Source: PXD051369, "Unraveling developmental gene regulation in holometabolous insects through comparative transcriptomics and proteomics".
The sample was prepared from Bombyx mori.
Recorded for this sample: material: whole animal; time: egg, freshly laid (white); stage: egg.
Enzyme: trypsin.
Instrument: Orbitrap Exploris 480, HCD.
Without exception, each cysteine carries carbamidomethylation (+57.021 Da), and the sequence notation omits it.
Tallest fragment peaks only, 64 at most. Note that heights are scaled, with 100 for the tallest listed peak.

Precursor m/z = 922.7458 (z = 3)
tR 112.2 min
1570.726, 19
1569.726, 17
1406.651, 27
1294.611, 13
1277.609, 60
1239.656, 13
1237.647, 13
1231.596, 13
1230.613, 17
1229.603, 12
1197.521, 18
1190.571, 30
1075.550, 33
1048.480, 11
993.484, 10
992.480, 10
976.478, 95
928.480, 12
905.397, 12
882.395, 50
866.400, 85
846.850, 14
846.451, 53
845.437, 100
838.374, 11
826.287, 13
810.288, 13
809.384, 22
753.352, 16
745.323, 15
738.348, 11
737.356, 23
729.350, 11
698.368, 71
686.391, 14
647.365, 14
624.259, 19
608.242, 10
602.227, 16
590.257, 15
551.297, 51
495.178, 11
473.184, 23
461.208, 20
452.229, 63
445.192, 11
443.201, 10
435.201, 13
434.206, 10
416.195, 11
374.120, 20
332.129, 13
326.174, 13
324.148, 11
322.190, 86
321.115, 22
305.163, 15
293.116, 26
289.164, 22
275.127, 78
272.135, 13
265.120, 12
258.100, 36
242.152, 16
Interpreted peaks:
289.164 → y2 +NR
452.229 → y3 +Y
551.297 → y4 +V
698.368 → y5 +F
845.437 → y6 +F
976.478 → y7 +M
1075.550 → y8 +V
1190.571 → y9 +D
1277.609 → y10 +S
1406.651 → y11 +E
1569.726 → y12 +Y
275.127 → b2 +HH
461.208 → b3 +W
737.356 → b5 +YL
866.400 → b6 +E
1197.521 → b9 +PSM(ox)
745.323 → b11(2+) +YE
272.135 → y2-NH3
435.201 → y3-NH3
443.201 → b3-H2O
590.257 → b9-H2O(2+)
265.120 → YE-CO internal
293.116 → YE internal
324.148 → HW internal
332.129 → PSM(ox) internal
495.178 → YESD internal
1570.726 → y12 iso1
Proposed sequence: HHWYLEPSM(ox)YESDVMFFVYNR
Reliability: almost certain
Lower-ranked matches: n/a
Modified residues: oxidation on M9
Elemental formula: C129H172N30O35S2
Precursor error: +4.1 ppm
Matched intensity: 58%
Bonds covered: 15 of 20